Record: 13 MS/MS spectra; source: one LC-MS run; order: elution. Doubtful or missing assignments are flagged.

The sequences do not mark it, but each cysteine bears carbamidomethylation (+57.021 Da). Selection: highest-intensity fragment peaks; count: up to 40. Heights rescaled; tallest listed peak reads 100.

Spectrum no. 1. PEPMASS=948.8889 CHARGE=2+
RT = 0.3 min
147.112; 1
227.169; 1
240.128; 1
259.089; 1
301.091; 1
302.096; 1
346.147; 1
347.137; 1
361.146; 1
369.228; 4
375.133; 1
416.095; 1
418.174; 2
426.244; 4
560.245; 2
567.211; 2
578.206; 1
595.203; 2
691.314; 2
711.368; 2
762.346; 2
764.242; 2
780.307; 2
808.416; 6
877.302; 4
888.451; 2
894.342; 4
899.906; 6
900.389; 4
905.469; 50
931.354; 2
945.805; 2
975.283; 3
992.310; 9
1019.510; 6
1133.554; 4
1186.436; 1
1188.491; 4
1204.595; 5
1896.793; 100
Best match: T[+79.9663]M[+15.9949]SGGYANNPPPGMGPPR
Match confidence: 65%
Also possible: TM[+15.9949]S[+79.9663]GGYANNPPPGMGPPR, probability 35%
The doubt is over which residue is modified.
Matched peaks under the best match:
369.23  y3
375.13  b4-H3PO4
416.10  b3
426.24  y4
711.37  y7
764.24  b7
780.31  b8-H3PO4
808.42  y8
888.45  y9-NH3
894.34  b9-H3PO4
899.91  precursor-H3PO4++
905.47  y9
975.28  b9-NH3
992.31  b9
1019.51  y10
1133.55  y11
1186.44  b11
1204.60  y12
1896.79  precursor

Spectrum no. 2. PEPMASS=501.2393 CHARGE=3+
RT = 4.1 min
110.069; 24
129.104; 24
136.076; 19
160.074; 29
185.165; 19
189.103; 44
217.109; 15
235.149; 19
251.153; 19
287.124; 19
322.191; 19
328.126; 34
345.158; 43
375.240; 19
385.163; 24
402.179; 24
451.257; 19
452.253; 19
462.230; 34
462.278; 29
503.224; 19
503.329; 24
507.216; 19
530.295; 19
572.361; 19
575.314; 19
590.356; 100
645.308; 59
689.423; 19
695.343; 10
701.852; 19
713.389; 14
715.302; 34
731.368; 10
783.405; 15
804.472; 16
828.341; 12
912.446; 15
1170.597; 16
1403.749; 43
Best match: S[+79.9663]FQGTPDVSSLRK
Match confidence: 98%
Matched peaks:
345.16  b3-H3PO4
402.18  b4-H3PO4
451.26  y8++
503.22  b5-H3PO4
503.33  y4
530.30  y10++
572.36  y5-H2O
590.36  y5
689.42  y6
715.30  b7-H3PO4
804.47  y7
1170.60  y11-NH3
Another precursor seems to contribute: VLDVYEAHLSNNK (3+), giving y4 462.23, y5 575.31, y7 783.41, y8 912.45

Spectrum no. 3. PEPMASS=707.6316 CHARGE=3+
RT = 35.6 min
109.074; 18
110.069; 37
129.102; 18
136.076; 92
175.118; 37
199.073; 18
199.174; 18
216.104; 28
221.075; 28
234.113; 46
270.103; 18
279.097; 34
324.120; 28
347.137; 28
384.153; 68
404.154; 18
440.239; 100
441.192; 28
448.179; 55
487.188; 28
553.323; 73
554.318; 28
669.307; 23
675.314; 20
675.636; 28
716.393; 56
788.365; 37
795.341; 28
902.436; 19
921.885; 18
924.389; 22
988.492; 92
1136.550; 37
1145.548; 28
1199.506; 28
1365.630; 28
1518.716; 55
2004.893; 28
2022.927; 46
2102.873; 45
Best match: YGS[+79.9663]GTGPGDNFGSQYLHQR
Match confidence: 85%
Matched peaks:
110.07  imm(H)
136.08  imm(Y)
175.12  y1
347.14  b4-H3PO4
384.15  internal PGDN
440.24  y3
448.18  b5-H3PO4
553.32  y4
716.39  y5
788.37  y14++
988.49  y8
1518.72  y13

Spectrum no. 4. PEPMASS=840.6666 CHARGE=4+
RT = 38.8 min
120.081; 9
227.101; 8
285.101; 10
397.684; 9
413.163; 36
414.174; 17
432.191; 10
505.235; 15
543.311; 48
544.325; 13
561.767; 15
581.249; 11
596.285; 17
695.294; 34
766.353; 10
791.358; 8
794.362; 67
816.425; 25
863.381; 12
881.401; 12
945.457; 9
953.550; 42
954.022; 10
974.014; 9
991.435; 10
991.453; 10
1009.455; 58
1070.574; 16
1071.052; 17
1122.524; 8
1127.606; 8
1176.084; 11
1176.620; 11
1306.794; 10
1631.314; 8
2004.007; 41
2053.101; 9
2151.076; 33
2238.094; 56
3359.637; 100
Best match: M[+15.9949]HQPAGGVSQISFGGEESAS[+79.9663]PKKPVTIPEVAK
Match confidence: 60%
Also possible: M[+15.9949]HQPAGGVSQIS[+79.9663]FGGEESASPKKPVTIPEVAK, probability 20%; M[+15.9949]HQPAGGVSQISFGGEES[+79.9663]ASPKKPVTIPEVAK, probability 10%
The doubt is over which residue is modified.
Matched peaks under the best match:
120.08  imm(F)
227.10  internal PE
285.10  b2
397.68  b8++
413.16  b3
432.19  b9-H2O++
505.24  b10++
543.31  y5
561.77  b11++
581.25  b5
596.29  b12-H2O++
695.29  b7
791.36  b16-H2O++
794.36  b8
863.38  b9-H2O
881.40  b9
945.46  b10-CH4SO
953.55  y9
974.01  y18++
991.44  b10-H2O
1009.46  b10
1070.57  y21-H3PO4++
1122.52  b11
1176.08  y22++
1306.79  y12
2004.01  y19
2053.10  y20-H3PO4
2151.08  y20
2238.09  y21
3359.64  precursor

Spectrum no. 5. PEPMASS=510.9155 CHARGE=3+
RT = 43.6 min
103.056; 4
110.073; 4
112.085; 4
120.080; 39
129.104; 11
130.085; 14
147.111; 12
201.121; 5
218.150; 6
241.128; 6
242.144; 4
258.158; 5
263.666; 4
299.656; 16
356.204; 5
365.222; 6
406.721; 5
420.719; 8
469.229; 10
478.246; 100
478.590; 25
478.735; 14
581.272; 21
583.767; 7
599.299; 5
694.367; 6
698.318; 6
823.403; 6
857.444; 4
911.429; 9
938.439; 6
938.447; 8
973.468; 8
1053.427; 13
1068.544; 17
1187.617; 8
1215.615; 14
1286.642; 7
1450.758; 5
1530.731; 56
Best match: TRS[+79.9663]RDLEDLFAK
Match confidence: 95%
Matched peaks:
120.08  imm(F)
129.10  y1-H2O
130.09  y1-NH3
147.11  y1
201.12  y2-NH3
218.15  y2
241.13  b2-NH3
242.14  b4-H3PO4++
258.16  b2
299.66  b5-H3PO4++
356.20  b6-H3PO4++
365.22  y3
420.72  b7-H3PO4++
583.77  b9++
1053.43  b8
1068.54  b9-H3PO4
1215.62  b10-H3PO4
1286.64  b11-H3PO4
1530.73  precursor

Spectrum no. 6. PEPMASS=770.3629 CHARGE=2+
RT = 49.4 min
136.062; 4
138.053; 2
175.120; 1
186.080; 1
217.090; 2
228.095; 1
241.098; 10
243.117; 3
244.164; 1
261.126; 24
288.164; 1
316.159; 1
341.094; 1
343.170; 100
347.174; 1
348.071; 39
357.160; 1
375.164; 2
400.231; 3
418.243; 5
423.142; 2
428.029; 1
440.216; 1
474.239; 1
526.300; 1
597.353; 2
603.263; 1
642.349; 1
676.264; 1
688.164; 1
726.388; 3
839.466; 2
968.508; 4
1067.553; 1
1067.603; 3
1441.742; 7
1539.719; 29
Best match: SAS[+79.9663]FVELEAHTIR
Match confidence: 50%
Also possible: S[+79.9663]ASFVELEAHTIR, probability 40%
The doubt is over which residue is modified.
Matched peaks under the best match:
175.12  y1
228.10  b3-H3PO4
375.16  b4-H3PO4
474.24  b5-H3PO4
526.30  y4
597.35  y5
642.35  y11-H3PO4++
726.39  y6
839.47  y7
968.51  y8
1067.60  y9
1539.72  precursor

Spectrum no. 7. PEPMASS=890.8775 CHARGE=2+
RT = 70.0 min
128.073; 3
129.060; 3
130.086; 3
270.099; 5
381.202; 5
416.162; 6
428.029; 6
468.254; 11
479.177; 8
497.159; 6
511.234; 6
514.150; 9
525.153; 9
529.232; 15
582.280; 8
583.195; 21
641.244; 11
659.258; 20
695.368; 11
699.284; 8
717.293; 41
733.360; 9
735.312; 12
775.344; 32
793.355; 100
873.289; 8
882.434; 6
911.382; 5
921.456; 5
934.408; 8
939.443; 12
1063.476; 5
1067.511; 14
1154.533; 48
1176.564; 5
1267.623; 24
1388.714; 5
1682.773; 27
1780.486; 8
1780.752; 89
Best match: S[+79.9663]MSQLSQDEINSFSK
Match confidence: 85%
Also possible: SMS[+79.9663]QLSQDEINSFSK, probability 15%
The doubt is over which residue is modified.
Matched peaks under the best match:
130.09  y1-NH3
416.16  b4-H3PO4
468.25  y4
582.28  y5
695.37  y6
939.44  y8
1067.51  y9
1154.53  y10
1267.62  y11
1780.75  precursor

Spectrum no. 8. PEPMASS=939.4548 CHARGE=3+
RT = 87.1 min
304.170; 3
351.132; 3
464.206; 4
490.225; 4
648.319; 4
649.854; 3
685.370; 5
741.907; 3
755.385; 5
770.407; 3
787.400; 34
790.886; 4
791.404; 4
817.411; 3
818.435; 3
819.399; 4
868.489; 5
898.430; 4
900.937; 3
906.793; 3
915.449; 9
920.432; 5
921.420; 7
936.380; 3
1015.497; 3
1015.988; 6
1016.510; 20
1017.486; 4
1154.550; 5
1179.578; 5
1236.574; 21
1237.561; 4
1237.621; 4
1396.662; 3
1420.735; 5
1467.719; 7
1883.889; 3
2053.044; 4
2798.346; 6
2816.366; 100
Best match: [-17.0265]-QSS[+79.9663]TLALRPHLEALGYTQPTVGEER
Match confidence: 35%
Also possible: [-17.0265]-QS[+79.9663]STLALRPHLEALGYTQPTVGEER, probability 35%; [-17.0265]-QSST[+79.9663]LALRPHLEALGYTQPTVGEER, probability 25%
The doubt is over which residue is modified.
Matched peaks under the best match:
490.23  y4
649.85  b12-H3PO4++
685.37  b13-H3PO4++
741.91  b14-H3PO4++
770.41  b15-H3PO4++
787.40  y7
790.89  b14++
819.40  b15++
898.43  y8-NH3
900.94  b16++
906.79  precursor-H3PO4+++
915.45  y8
920.43  b8
1015.50  b18++
1016.51  y9
1017.49  b9
1154.55  b10
1179.58  y10
1236.57  y11
1396.66  b12
1467.72  b13
1883.89  b17-H2O
2053.04  y18
2816.37  precursor

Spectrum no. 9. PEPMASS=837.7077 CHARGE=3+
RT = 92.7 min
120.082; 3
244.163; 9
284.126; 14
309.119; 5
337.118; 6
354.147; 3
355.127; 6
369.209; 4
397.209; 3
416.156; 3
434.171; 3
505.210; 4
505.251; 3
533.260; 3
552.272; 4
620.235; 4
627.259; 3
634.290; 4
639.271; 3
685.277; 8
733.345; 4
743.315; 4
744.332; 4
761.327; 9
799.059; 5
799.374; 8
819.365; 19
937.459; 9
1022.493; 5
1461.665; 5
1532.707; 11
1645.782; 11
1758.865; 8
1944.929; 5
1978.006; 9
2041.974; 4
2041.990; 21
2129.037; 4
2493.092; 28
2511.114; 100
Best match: QSSS[+79.9663]PADLLAAINEREDEM[+15.9949]NPK
Match confidence: 55%
Also possible: QS[+79.9663]SSPADLLAAINEREDEM[+15.9949]NPK, probability 25%; QSS[+79.9663]SPADLLAAINEREDEM[+15.9949]NPK, probability 20%
The doubt is over which residue is modified.
Matched peaks under the best match:
244.16  y2
284.13  internal PAD
397.21  internal PADL
505.25  y4
634.29  y5
639.27  y10++
937.46  y16++
1461.67  y12
1532.71  y13
1645.78  y14
1758.87  y15
1944.93  y17
2041.99  y18
2511.11  precursor

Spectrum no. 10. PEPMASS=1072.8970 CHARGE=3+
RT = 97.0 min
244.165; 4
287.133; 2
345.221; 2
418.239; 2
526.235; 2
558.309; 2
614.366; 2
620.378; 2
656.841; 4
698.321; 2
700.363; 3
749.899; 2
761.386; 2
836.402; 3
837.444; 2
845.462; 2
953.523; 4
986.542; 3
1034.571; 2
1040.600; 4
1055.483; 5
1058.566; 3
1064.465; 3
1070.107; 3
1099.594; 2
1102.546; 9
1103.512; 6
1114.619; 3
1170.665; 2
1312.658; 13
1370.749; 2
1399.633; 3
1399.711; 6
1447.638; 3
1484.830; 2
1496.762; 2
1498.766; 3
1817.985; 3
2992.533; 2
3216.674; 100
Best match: KPPPVTPPTQAIAADSFVSPLPGIHS[+79.9663]ISSPK
Match confidence: 50%
Also possible: KPPPVTPPTQAIAADSFVSPLPGIHSISS[+79.9663]PK, probability 30%; KPPPVTPPTQAIAADSFVSPLPGIHSIS[+79.9663]SPK, probability 10%
The doubt is over which residue is modified.
Matched peaks under the best match:
244.17  y2
418.24  y4
614.37  b12++
620.38  b6
656.84  y12++
698.32  y6
700.36  y13++
749.90  y14++
1102.55  y10
1114.62  b11
1312.66  y12
1399.71  y13
1484.83  b15
1498.77  y14
1817.99  b18

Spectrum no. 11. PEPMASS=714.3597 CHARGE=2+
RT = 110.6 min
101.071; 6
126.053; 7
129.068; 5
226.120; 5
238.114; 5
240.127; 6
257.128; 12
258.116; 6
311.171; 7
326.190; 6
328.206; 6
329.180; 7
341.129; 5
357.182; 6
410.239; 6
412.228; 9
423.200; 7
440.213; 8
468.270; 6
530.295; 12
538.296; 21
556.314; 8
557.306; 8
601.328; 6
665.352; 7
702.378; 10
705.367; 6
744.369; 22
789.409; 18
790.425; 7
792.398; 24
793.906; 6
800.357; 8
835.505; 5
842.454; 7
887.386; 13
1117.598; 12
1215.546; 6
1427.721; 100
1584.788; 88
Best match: LVGTGISTAGS[+79.9663]TGVK
Match confidence: 60%
Also possible: LVGTGISTAGST[+79.9663]GVK, probability 30%
The doubt is over which residue is modified.
Matched peaks under the best match:
410.24  b5-H2O
530.30  y6-H3PO4
601.33  y7-H3PO4
702.38  y8-H3PO4
705.37  precursor-H2O++
789.41  y9-H3PO4
800.36  y8
887.39  y9
1117.60  y13-H3PO4
1215.55  y13
1427.72  precursor

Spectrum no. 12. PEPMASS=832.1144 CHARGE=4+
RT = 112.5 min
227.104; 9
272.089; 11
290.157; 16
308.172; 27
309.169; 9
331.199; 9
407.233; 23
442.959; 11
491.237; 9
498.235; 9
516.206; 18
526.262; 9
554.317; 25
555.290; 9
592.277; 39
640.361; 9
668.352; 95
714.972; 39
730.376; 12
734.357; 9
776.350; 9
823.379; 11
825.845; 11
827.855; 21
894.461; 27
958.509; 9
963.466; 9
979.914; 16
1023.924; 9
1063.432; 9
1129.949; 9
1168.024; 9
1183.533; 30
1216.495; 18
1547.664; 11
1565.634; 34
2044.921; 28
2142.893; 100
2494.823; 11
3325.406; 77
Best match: AVHVFNPESSDPSSSNQQNEDEVSSRS[+79.9663]PSK
Match confidence: 60%
Also possible: AVHVFNPESSDPSSSNQQNEDEVS[+79.9663]SRSPSK, probability 15%; AVHVFNPESSDPSSSNQQNEDEVSS[+79.9663]RSPSK, probability 10%
The doubt is over which residue is modified.
Matched peaks under the best match:
227.10  internal PE
290.16  b3-H2O
308.17  b3
331.20  y3
407.23  b4
491.24  b9++
554.32  b5
592.28  b11++
640.36  a6
668.35  b6
714.97  y19+++
730.38  y7-H3PO4
827.86  precursor-NH3++++
894.46  b8
958.51  y9-H3PO4
963.47  b9-H2O
979.91  y17++
1063.43  y19-NH3++
1183.53  b11
1216.50  y22++
2044.92  y19-H3PO4
2142.89  y19

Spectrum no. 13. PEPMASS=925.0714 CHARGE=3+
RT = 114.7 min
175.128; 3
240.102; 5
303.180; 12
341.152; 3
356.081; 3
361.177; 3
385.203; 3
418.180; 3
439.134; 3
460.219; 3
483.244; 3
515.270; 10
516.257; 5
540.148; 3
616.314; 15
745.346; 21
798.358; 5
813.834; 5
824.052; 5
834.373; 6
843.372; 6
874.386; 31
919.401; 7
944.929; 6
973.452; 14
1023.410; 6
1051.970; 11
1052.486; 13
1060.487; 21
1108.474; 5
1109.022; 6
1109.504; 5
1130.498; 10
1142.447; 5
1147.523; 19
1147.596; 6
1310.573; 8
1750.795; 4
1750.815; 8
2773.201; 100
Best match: TS[+79.9663]STTLSQHPQSQYSSVEETPDGAR
Match confidence: 30%
Also possible: TSS[+79.9663]TTLSQHPQSQYSSVEETPDGAR, probability 25%; T[+79.9663]SSTTLSQHPQSQYSSVEETPDGAR, probability 20%; TSSTT[+79.9663]LSQHPQSQYSSVEETPDGAR, probability 5%
The doubt is over which residue is modified.
Matched peaks under the best match:
303.18  y3
356.08  b3
616.31  y6
745.35  y7
813.83  b14++
874.39  y8
919.40  precursor-NH3+++
973.45  y9
1023.41  b9
1051.97  y19++
1060.49  y10
1130.50  y11-NH3
1147.52  y11
1310.57  y12
1750.80  y16
2773.20  precursor

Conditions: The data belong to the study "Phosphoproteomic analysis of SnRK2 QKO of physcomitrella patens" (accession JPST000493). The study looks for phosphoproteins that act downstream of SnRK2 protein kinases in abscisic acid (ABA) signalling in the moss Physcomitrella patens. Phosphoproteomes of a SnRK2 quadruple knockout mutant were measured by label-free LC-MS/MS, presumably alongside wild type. Sample conditions: organism: Physcomitrella patens. Proteolysis: trypsin. Run on TripleTOF 5600.